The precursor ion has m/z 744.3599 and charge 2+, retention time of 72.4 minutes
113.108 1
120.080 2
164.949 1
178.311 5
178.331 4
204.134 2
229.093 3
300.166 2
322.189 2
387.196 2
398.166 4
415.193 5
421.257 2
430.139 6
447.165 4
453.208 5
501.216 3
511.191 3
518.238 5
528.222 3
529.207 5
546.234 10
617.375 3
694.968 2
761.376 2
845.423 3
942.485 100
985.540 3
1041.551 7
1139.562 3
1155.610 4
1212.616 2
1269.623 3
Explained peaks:
* 322.189 = y2
* 421.257 = y3
* 617.375 = y5
* 845.423 = y6
* 942.485 = y7
* 1041.551 = y8
* 1155.610 = y9
* 1212.616 = y10
* 1269.623 = y11
* 447.165 = b5
* 546.234 = b6
* 430.139 = b5-17
* 528.222 = b6-18
* 529.207 = b6-17
* 518.238 = a6
* 229.093 = internal GGN
* 120.080 = imm F
Proposed sequence: MSGGNVPC(nem)PVVFR, probability 0.99
Mods: N-ethylmaleimide on C8
Monoisotopic mass: 1486.7061 Da
Cleavages seen: 9 of 12
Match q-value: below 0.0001
Termini: one end was not made by the enzyme
Order not fixed by the main ion series: M1-S2, P9-V10, F12-R13

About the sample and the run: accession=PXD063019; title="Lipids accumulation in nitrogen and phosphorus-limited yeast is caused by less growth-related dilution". Species in the dataset: Yarrowia lipolytica and Rhodotorula toruloides. Sample details: strain: IFO0880; material: cells; method: label-free data-dependent acquisition, Orbitrap Fusion Lumos. Enzymatic digestion was performed using trypsin. Dissociation method: HCD.